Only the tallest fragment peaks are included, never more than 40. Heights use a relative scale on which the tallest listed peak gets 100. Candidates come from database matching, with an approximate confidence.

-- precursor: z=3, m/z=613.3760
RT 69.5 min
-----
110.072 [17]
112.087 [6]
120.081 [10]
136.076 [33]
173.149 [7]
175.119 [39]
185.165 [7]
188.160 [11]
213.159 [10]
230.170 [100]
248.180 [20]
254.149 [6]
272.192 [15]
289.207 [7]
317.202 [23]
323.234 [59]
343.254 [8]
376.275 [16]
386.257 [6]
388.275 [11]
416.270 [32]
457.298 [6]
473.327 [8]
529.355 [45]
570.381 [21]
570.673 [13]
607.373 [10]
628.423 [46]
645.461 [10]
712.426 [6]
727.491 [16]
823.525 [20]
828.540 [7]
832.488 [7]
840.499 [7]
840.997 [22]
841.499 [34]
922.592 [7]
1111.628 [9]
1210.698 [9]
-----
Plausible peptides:
1. [+229.1629]-SVLVVTYSDLK[+229.1629]R (high, 99%)
Calculated mass: 1837.1079 Da
Bonds covered: 8 of 11
Protein: PAN2-PAN3 deadenylation complex subunit Pan3 (Pan3, Q640Q5)
Precursor neutral mass: 1837.106 Da
Residues whose order the peaks leave open: Y7-D9, L10-K11
Assignments:
- 230.170: tag ion
- 323.234: y3 2+
- 628.423: b4
- 529.355: b3
- 175.119: y1
- 136.076: Imm-Y
- 416.270: b2
- 317.202: b1
- 727.491: b5
- 388.275: a2
- 645.461: y3
- 607.373: precursor-H2O 3+
- 213.159: internal-VL
- 1210.698: y8
- 1111.628: y7
- 185.165: internal-VL-CO
- 828.540: b6
- 289.207: a1
- 112.087: Imm-R-NH3

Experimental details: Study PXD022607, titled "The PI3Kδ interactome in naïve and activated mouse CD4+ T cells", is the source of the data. The sample derives from Mus musculus. Conditions of this sample: material: CD4+ T cell blasts; extract: streptavidin affinity purification; mixed: p110δ-AviTag vs control pull-down, unstimulated vs TCR-stimulated. Proteins were digested with trypsin. Instrument used: Q Exactive Plus. Fragmentation used: HCD.